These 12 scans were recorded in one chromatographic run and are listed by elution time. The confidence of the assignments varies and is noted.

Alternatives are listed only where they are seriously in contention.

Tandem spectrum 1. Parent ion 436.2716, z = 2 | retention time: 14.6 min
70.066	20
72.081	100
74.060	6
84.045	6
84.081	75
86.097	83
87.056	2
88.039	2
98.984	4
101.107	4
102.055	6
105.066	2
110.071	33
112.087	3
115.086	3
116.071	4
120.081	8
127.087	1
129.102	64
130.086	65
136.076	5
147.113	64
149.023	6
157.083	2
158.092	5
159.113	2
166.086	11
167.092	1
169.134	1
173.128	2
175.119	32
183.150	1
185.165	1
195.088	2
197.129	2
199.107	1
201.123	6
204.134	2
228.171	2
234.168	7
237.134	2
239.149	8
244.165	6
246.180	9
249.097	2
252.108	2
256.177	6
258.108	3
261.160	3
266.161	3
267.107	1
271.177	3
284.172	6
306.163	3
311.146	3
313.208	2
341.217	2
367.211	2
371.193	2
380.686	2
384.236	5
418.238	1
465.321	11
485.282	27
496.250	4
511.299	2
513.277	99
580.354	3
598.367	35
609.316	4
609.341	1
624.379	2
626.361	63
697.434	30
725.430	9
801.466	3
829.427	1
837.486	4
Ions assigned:
mz,ion
147.113,y1 +K
246.180,y2 +V
256.177,b2 +VR
384.236,b3 +Q
513.277,b4 +E
626.361,b5 +L
725.430,b6 +V
129.102,y1-H2O
130.086,y1-NH3
228.171,y2-H2O
239.149,b2-NH3
367.211,b3-NH3
496.250,b4-NH3
609.341,b5-NH3
485.282,a4
598.367,a5
697.434,a6
258.108,QE internal
371.193,QEL internal
72.081,imm(V)
84.045,imm(E-H2O)
84.081,imm(K-NH3)
86.097,imm(L/I)
101.107,imm(K)
102.055,imm(E)
112.087,imm(R-NH3)
Top hit: VRQELVK
Match confidence: leaning, 65%
Alternative assignments: -

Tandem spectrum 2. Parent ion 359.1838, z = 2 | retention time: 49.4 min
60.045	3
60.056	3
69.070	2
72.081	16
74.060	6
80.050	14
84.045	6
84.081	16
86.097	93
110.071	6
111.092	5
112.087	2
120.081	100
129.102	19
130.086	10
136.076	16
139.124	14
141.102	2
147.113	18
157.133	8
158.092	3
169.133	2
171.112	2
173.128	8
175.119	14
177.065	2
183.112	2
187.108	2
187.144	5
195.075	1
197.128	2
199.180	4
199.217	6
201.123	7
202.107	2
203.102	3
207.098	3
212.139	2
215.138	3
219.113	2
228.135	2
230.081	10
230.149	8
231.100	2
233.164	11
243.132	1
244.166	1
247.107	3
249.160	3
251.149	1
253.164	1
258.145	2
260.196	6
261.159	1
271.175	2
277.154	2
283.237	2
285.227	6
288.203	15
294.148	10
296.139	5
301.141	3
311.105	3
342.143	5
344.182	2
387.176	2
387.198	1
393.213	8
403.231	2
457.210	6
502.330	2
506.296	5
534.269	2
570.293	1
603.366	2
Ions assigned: none made
Top hit: no confident match

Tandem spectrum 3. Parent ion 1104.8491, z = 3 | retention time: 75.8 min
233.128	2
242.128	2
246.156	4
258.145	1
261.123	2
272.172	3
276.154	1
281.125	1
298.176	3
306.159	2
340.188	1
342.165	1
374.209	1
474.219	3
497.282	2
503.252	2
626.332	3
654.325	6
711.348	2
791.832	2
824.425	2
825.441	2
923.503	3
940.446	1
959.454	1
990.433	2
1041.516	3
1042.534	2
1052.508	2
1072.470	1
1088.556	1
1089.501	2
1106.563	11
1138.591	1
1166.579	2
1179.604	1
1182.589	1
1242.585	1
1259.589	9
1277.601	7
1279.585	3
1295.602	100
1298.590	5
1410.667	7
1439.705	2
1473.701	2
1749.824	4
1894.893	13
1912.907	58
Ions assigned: none made
Top hit: no confident match

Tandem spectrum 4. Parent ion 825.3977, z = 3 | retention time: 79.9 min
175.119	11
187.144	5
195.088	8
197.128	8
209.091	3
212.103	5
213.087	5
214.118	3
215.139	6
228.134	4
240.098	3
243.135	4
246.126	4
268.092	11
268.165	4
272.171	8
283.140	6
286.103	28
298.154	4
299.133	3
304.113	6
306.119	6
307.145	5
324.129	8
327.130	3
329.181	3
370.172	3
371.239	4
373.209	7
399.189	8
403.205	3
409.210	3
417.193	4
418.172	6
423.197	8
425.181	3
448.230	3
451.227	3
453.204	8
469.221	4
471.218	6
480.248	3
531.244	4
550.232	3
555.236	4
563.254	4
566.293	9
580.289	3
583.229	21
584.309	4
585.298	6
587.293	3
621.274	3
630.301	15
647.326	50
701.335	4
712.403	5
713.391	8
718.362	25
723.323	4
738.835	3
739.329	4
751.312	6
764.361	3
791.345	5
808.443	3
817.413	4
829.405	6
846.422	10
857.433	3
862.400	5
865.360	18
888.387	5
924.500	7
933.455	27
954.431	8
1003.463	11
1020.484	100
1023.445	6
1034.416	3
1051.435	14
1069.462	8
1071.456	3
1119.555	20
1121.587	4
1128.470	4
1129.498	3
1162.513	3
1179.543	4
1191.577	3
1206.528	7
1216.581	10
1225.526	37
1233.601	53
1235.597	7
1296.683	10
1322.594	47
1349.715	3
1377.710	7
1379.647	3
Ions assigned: none made
Top hit: none found
Seems to contain ions of: DSTINVSSQAPFNNR, charge 2, m/z 825.40; its peaks: y1 175.119, b3 304.113, y3 403.205, b5 531.244, y5 647.326, y6 718.362, y7 846.422, y8 933.455, b10 1003.463, y9 1020.484, y10 1119.555, y11 1233.601

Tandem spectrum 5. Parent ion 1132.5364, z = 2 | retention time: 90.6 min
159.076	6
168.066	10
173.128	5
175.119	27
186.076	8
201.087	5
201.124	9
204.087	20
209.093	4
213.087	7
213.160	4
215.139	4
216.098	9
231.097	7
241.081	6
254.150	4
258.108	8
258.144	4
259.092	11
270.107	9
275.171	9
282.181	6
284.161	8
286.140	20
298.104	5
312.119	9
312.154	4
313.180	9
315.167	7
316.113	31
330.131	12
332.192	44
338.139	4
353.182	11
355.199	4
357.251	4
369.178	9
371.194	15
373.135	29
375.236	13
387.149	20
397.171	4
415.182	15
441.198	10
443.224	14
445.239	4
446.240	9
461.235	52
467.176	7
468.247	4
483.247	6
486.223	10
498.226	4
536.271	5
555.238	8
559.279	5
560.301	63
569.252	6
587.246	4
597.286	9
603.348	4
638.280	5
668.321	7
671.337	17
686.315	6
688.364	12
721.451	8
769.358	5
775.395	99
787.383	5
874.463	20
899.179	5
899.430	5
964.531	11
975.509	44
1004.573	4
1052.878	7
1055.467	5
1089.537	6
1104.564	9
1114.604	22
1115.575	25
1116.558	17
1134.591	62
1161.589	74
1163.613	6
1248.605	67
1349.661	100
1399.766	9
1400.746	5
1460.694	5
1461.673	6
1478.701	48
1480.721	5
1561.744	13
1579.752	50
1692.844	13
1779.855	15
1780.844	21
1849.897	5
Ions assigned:
mz,ion
175.119,y1 +R
1460.694,y12
215.139,b2 +IT
1089.537,b9
1692.844,b14
1779.855,b15 +S
1780.844,b15 isotope
Top hit: ITC[Carbamidomethyl]LRC[Carbamidomethyl]EVGM[Oxidation]NTLKSM[Oxidation]YR
Match confidence: doubtful, 25%
Alternative assignments: -
Looks chimeric with: VGEEASLTETSGETVSQVEGGAK, charge 2, m/z 1133.04; its peaks: y3 275.171, b3 286.140, y4 332.192, b4 415.182, y5 461.235, b5 486.223, y7 688.364, y8 775.395, b8 787.383, y9 874.463, y10 975.509, y11 1104.564, y13 1248.605, y14 1349.661, y15 1478.701, y16 1579.752

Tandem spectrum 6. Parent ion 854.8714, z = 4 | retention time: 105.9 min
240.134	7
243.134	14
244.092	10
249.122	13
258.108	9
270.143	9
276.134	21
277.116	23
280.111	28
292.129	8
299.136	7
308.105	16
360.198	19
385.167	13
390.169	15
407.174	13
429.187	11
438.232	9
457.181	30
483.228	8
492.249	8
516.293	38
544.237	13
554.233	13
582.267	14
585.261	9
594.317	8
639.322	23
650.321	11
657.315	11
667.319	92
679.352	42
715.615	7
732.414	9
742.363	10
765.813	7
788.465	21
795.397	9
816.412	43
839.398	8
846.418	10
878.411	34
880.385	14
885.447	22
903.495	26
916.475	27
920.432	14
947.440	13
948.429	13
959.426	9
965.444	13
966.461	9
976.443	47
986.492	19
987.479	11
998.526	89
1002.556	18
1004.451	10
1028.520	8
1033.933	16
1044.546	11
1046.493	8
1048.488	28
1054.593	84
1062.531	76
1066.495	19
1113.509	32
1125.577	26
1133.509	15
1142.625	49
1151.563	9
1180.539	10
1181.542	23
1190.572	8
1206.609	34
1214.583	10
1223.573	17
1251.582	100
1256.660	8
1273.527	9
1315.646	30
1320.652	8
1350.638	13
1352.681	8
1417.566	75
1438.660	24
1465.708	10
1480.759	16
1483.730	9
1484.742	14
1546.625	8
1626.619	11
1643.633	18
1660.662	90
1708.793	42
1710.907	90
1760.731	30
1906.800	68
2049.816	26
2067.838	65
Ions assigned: none made
Top hit: no peptide assigned

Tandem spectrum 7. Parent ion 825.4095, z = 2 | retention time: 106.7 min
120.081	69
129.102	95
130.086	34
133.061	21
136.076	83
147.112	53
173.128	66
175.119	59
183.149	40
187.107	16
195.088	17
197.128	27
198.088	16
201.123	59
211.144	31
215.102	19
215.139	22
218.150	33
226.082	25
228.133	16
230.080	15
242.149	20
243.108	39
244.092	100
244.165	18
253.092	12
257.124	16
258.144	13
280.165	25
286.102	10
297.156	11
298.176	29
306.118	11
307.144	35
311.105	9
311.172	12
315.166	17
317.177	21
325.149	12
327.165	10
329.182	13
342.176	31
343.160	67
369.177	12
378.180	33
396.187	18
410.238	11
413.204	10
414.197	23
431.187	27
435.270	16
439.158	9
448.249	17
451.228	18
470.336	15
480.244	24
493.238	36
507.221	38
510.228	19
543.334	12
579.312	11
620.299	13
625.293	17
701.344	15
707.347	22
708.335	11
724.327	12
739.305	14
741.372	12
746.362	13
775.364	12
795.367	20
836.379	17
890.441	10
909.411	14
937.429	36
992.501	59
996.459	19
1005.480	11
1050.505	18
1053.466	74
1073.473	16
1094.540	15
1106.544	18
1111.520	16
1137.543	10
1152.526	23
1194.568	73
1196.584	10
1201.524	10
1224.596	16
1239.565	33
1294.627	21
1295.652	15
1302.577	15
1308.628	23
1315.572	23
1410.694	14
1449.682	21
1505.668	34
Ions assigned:
mz,ion
175.119,y1 +R
493.238,y5
739.305,y7 +MD
909.411,y9 +GI
1053.466,y11 +GS
1152.526,y12 +V
1239.565,y13 +S
1449.682,y15 +PL
201.123,b2 +SI
298.176,b3 +P
280.165,b3-H2O
173.128,a2
Top hit: SIPLSVGSGIMDSGSSR
Match confidence: confident, 98%
Alternative assignments: -
Precursor error: -2.8 ppm
Share of listed intensity explained: 18%
Species: Schistosoma mansoni
Looks chimeric with: VNQIGSLTESIEAC[Carbamidomethyl]K, charge 2, m/z 824.91; its peaks: y1 147.112, y2 307.144, b3 342.176, y3 378.180, y4 507.221, y7 836.379, y8 937.429, y10 1137.543, y11 1194.568

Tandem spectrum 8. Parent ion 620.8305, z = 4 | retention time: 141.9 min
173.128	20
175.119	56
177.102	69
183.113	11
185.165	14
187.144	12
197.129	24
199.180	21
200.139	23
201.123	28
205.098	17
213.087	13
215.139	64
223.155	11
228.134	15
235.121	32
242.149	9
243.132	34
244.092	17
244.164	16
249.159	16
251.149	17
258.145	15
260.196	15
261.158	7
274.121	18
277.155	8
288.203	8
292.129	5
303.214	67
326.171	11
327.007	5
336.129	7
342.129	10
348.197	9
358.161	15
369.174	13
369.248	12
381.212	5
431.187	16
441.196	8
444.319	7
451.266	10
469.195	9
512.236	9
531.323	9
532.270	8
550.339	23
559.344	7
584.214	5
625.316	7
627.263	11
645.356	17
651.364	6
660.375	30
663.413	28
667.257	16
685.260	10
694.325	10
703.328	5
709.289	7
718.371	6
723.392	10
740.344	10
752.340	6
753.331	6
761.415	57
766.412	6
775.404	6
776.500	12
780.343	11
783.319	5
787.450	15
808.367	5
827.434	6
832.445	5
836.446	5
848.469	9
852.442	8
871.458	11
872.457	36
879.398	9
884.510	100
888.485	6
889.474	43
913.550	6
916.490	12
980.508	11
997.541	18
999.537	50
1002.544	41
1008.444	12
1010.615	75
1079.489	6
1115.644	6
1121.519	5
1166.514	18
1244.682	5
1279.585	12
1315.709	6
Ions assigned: none made
Top hit: not identified

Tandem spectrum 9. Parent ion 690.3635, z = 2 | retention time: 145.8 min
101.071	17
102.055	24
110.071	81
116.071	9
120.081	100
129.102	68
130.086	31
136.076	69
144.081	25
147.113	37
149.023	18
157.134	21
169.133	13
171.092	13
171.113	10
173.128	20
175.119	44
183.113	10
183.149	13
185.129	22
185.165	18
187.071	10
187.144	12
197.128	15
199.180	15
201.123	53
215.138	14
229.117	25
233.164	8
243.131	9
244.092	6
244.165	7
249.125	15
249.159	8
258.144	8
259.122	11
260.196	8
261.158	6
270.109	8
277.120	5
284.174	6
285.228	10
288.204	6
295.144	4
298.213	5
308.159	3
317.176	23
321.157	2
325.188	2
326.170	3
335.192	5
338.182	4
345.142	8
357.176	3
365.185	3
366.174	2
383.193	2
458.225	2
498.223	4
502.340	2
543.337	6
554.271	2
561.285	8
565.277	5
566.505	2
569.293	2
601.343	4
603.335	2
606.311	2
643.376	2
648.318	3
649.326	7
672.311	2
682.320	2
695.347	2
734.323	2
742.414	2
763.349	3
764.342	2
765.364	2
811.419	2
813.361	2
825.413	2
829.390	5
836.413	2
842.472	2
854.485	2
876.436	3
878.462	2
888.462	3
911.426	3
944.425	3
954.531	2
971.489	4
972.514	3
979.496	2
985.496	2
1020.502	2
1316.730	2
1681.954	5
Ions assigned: none made
Top hit: none found

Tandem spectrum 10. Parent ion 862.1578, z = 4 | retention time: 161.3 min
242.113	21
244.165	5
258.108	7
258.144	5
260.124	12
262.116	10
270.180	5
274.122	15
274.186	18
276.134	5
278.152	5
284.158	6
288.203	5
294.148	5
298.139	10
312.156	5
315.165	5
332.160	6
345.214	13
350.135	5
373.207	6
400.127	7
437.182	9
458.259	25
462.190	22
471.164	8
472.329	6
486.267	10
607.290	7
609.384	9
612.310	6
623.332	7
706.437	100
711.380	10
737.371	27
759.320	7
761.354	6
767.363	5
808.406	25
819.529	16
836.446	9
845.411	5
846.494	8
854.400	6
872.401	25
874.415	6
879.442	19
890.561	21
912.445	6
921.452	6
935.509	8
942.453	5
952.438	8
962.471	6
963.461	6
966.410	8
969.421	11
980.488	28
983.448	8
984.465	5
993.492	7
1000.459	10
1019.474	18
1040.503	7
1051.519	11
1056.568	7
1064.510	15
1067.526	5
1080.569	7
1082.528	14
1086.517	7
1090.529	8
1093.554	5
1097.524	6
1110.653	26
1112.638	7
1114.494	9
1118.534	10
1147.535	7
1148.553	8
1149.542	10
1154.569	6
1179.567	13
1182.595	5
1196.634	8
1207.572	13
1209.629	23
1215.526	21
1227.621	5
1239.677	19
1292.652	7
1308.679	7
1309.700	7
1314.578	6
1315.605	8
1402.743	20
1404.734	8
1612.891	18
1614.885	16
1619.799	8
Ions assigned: none made
Top hit: no confident match

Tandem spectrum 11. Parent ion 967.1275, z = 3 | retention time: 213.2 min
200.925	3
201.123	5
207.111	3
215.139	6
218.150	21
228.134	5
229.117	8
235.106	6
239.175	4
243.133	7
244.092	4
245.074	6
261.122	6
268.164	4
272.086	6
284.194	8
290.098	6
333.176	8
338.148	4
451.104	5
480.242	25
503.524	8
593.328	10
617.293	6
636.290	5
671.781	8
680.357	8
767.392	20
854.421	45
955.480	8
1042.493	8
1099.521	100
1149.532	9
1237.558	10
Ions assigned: none made
Top hit: unidentified

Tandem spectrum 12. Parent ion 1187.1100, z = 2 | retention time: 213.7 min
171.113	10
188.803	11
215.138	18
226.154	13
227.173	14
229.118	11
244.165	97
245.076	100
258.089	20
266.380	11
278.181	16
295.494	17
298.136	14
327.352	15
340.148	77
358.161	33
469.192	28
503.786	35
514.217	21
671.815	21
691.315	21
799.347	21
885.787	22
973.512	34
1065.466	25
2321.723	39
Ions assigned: none made
Top hit: unassigned

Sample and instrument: Sample source (organism): Schistosoma mansoni. Sample details: material: male head; time: adult, 45 days after mouse infection; sex: male. Cleavage enzyme: trypsin.